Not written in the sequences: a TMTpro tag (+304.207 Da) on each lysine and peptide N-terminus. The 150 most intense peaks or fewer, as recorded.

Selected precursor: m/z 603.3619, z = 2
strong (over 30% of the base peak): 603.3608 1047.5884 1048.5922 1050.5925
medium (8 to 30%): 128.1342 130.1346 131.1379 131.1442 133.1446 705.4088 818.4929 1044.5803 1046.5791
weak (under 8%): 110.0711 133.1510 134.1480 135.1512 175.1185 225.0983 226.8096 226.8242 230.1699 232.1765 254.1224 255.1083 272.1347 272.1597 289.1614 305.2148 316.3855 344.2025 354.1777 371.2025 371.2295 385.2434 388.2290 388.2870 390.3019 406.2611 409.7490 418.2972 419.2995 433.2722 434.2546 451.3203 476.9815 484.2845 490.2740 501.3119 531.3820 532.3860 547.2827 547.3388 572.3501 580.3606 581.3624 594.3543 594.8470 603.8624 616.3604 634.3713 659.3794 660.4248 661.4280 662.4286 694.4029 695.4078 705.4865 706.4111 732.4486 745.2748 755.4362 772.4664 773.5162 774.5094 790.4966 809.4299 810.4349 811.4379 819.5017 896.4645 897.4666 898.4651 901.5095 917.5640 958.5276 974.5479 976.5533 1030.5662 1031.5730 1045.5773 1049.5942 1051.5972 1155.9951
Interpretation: ELSALVNR
Reliability: 99%
Formula: C46[13C]7H93N13[15N]2O16
Theoretical neutral mass: 1204.7100 Da
Explained intensity: 57%
Bond coverage: 7 of 7
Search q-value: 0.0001
Observed mass: 1204.709 Da
Residues the ladder does not order: none
Annotated peaks:
175.1185  y1 +R
289.1614  y2 +N
388.2290  y3 +V
501.3119  y4 +L
572.3501  y5 +A
659.3794  y6 +S
772.4664  y7 +L
434.2546  b1 +E
547.3388  b2 +L
634.3713  b3 +S
705.4088  b4 +A
818.4929  b5 +L
917.5640  b6 +V
272.1347  y2-NH3
371.2025  y3-NH3
484.2845  y4-NH3
755.4362  y7-NH3
616.3604  b3-H2O
406.2611  a1
790.4966  a5
594.3543  precursor-H2O²⁺
594.8470  precursor-NH3²⁺
603.3608  precursor²⁺
272.1597  int. LSA
371.2295  int. SALV
385.2434  int. LSAL
305.2148  cleaved tag
128.1342  tag reporter
130.1346  tag reporter
131.1379  tag reporter
131.1442  tag reporter
133.1446  tag reporter
133.1510  tag reporter
134.1480  tag reporter
135.1512  tag reporter
603.8624  precursor²⁺ M+1
706.4111  b4 M+1
819.5017  b5 M+1

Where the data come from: Digest: trypsin. These spectra were measured on Orbitrap Fusion Lumos.